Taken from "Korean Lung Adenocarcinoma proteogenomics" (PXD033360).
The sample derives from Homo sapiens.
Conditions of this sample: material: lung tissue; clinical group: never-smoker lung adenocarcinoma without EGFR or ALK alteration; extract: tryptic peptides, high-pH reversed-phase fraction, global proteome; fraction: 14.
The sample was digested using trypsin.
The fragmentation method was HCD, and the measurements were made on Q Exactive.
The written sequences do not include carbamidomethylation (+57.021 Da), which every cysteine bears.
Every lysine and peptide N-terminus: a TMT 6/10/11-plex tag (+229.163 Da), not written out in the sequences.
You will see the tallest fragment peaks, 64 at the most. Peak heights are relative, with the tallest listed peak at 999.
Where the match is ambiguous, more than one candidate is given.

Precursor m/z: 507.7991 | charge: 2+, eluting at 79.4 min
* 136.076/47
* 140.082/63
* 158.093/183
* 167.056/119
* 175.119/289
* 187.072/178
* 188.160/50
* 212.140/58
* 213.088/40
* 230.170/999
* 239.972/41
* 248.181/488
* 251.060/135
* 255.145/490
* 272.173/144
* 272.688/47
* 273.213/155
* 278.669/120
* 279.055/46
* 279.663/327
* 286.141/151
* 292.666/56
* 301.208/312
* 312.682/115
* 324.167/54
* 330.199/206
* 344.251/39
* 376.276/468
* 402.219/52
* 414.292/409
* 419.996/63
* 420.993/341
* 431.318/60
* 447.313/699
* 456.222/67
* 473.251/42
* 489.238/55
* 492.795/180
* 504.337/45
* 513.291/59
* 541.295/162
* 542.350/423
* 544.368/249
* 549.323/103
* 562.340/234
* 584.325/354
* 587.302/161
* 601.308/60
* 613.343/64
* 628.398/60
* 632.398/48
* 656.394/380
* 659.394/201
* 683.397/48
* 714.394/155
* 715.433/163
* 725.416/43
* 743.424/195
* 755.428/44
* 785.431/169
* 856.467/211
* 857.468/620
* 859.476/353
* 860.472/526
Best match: ALQNSPR
Assignment confidence: 99%
PTMs: only the fixed ones
Error: +1.5 ppm
Bond coverage: 6 of 6
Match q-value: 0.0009
Precursor neutral mass: 1013.584 Da
Annotated peaks:
230.170	cleaved tag
255.145	y2-NH3
542.350	b3
414.292	b2
656.394	b4
301.208	b1
175.119	y1
743.424	b5
158.093	y1-NH3
715.433	a5
273.213	a1
714.394	y6
272.173	y2
456.222	y4-NH3
628.398	a4
601.308	y5
725.416	b5-H2O
473.251	y4